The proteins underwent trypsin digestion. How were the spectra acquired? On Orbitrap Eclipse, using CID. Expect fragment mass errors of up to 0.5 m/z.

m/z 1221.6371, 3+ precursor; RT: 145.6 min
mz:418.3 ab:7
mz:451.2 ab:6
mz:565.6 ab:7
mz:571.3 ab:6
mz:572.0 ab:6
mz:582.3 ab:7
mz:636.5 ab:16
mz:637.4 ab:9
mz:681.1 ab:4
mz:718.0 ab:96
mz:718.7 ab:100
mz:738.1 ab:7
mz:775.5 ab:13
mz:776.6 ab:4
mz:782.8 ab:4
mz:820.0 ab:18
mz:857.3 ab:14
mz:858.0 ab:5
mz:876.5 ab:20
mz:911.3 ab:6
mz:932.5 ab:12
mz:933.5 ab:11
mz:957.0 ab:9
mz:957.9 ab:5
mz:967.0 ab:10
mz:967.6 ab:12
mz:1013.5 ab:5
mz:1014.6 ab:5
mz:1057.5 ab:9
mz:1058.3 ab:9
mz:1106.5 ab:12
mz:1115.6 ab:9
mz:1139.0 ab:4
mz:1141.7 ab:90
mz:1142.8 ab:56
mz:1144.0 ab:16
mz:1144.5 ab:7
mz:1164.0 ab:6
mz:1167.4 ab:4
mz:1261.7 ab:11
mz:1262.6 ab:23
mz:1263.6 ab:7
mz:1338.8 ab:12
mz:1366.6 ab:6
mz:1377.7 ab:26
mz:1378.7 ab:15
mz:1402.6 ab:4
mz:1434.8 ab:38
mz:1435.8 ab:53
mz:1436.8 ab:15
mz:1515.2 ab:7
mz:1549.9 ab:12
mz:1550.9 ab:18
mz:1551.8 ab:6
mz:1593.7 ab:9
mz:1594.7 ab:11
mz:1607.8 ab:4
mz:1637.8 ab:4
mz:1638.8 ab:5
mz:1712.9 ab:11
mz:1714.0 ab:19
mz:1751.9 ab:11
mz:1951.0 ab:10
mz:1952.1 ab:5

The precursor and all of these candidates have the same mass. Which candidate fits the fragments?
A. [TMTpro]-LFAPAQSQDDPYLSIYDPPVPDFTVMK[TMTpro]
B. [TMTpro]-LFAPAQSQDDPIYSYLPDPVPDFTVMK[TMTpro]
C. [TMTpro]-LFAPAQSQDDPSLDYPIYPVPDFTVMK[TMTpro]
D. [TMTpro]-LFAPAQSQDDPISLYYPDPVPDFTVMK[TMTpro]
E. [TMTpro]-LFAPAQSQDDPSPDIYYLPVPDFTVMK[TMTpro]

A, which is [TMTpro]-LFAPAQSQDDPYLSIYDPPVPDFTVMK[TMTpro].

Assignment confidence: 99%
Ions assigned: 451.2: y1, 582.3: y2, 1141.7: y7, 571.3: y7++, 1434.8: y10, 718.0: y10++, 1549.9: y11, 775.5: y11++, 1712.9: y12, 857.3: y12++, 957.0: y14++, 1013.5: y15++, 418.3: b1, 636.5: b3, 932.5: b6, 1262.6: b9, 1377.7: b10, 1637.8: b12, 1951.0: b15, 1057.5: b16++, 1115.6: b17++, 1261.7: b20++, 967.0: b15-H2O++, 1106.5: b17-H2O++ or b17-NH3++, 637.4: b3 iso1, 1142.8: y7 iso1, 1263.6: b9 iso1, 1378.7: b10 iso1, 1638.8: b12 iso1, 1952.1: b15 iso1